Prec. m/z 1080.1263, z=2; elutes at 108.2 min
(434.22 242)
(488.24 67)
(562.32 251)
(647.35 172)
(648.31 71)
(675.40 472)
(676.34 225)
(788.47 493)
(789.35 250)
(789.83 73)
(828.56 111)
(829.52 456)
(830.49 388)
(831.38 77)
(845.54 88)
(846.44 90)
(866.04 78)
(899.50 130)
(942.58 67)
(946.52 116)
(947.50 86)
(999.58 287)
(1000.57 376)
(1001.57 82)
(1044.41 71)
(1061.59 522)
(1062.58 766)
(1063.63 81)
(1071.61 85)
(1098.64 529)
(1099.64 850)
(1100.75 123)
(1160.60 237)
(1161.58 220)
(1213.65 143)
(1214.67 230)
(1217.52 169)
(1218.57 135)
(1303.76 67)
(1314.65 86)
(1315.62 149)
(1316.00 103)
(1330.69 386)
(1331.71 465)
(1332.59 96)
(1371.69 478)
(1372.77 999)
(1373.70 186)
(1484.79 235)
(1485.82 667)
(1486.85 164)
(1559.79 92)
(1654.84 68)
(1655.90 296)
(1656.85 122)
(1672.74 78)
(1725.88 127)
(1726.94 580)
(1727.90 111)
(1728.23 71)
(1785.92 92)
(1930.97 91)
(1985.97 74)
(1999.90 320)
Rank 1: [TMTpro]-EAGLLGTDVGLPMLLLSR
Confidence in the match: 99%
Alternative assignments: nothing close
Modifications: a TMTpro tag on the N-terminus; Chemical formula: C90[13C]7H168N22[15N]2O28S; Share of listed intensity explained: 43%; Backbone bonds with an ion: 11 of 17; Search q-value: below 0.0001; Protein: HTH-type transcriptional repressor DasR (KY5_5358c, A0A291QFT6); Species: Streptomyces formicae; Residues the ladder does not order: A2-G3, P12-L14, L15-R18
Peaks accounted for: 434.22 b1, 488.24 y4, 562.32 b3, 647.35 a4, 675.40 b4, 676.34 b4+i, 788.47 b5, 789.35 b5+i, 829.52 y7, 845.54 b6, 942.58 y8, 946.52 b7, 947.50 b7+i, 999.58 y9, 1061.59 b8, 1098.64 y10, 1160.60 b9, 1161.58 b9+i, 1213.65 y11, 1217.52 b10, 1218.57 b10+i, 1314.65 y12, 1330.69 b11, 1371.69 y13, 1484.79 y14, 1725.88 y17

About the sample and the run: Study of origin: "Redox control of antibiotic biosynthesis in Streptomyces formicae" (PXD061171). Sample origin: Streptomyces formicae. Experimental condition: material: whole-cell biomass; medium: SFM agar; time: 5 days growth. The protease used was trypsin. Acquisition: CID on Orbitrap Eclipse. Expect fragment mass errors of up to 0.5 m/z.